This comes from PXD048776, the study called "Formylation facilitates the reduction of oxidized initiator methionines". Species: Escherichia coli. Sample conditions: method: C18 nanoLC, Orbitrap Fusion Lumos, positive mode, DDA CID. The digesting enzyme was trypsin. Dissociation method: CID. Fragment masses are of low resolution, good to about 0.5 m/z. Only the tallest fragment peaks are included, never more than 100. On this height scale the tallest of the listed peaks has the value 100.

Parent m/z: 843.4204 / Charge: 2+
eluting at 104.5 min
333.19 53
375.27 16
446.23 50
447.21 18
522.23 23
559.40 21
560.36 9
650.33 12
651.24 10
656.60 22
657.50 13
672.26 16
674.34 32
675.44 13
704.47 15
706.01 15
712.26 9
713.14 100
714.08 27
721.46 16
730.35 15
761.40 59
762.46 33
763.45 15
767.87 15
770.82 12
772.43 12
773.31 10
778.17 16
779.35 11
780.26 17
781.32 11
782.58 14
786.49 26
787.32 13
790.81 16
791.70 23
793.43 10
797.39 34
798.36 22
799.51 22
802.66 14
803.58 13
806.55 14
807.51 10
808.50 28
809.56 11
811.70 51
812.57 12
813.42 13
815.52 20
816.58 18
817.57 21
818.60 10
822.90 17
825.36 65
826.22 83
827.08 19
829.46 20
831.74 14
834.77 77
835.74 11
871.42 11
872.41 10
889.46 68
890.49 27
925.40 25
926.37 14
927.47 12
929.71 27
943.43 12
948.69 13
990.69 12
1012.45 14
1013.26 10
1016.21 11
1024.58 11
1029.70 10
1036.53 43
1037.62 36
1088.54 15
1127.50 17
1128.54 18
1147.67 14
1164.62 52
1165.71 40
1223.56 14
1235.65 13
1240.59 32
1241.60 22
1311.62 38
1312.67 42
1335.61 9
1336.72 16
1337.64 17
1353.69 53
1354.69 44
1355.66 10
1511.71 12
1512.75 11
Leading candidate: NFLM(ox)QFQSDILGTR
Posterior probability: 0.99
Lower-ranked matches: none
Molecular formula: C74H116N20O23S
Intensity explained: 53%
Bond coverage: 12 of 13
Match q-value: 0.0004
Taxon: Escherichia coli
Precursor neutral mass: 1684.826 Da
Termini: one end was not made by the enzyme
Order taken from the database: G12-T13
What each peak is: y3 (333.19), b3 (375.27), y4 (446.23), y4 isotope (447.21), b4 (522.23), y5 (559.40), y5 isotope (560.36), b5 (650.33), y6 (674.34), y6 isotope (675.44), y12 2+ (713.14), y7 (761.40), y7 isotope (762.46), b6-NH3 (780.26), b6-NH3 isotope (781.32), y13 2+ (786.49), b6 (797.39), b6 isotope (798.36), precursor-H2O 2+ (834.77), y8-H2O (871.42), y8 (889.46), y8 isotope (890.49), b7 (925.40), b7 isotope (926.37), b8 (1012.45), b8 isotope (1013.26), y9 (1036.53), y9 isotope (1037.62), b9 (1127.50), y10 (1164.62), y10 isotope (1165.71), b10-NH3 (1223.56), b10 (1240.59), b10 isotope (1241.60), y11 (1311.62), b11-H2O (1335.61), b11 (1353.69), b11 isotope (1354.69), b13 (1511.71), b13 isotope (1512.75)